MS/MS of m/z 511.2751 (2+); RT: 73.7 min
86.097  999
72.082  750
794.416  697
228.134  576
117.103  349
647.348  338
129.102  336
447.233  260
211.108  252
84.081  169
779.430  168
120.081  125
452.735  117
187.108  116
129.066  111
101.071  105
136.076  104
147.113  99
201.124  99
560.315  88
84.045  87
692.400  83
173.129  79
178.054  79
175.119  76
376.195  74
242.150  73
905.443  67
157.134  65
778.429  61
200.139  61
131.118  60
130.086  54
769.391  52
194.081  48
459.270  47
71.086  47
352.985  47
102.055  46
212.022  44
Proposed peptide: VQFSIASNR
Confidence: 99%
PTMs: none
Chemical formula: C44H72N14O14
Theoretical neutral mass: 1020.5352 Da
Error: +0.4 ppm
Cleavages seen: 6 of 8
From protein: NH(3)-dependent NAD(+) synthetase (nadE, P65506)
Residues the ladder does not order: V1-Q2, S7-N8
Annotated peaks: immonium V = 72.082; immonium Q-NH3 = 84.045; immonium L/I = 86.097; immonium Q = 101.071; immonium F = 120.081; internal SI-CO = 173.129; y1 = 175.119; a2 = 200.139; internal SI = 201.124; b2-NH3 = 211.108; b2 = 228.134; y3 = 376.195; y4 = 447.233; y8-H2O^2 = 452.735; y5 = 560.315; y6 = 647.348; y7 = 794.416; y8-NH3 = 905.443

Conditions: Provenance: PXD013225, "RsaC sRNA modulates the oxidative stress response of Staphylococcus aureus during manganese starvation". Derived from Staphylococcus aureus. Cytoplasmic protein extracts from cells grown 6 h, trypsin digestion, label-free spectral count nanoLC-MS/MS (TripleTOF 5600 or Q Exactive), in triplicate. Recorded for this sample: material: cytoplasmic proteins; method: label-free nanoLC-MS/MS. Proteins were subjected to digestion with trypsin.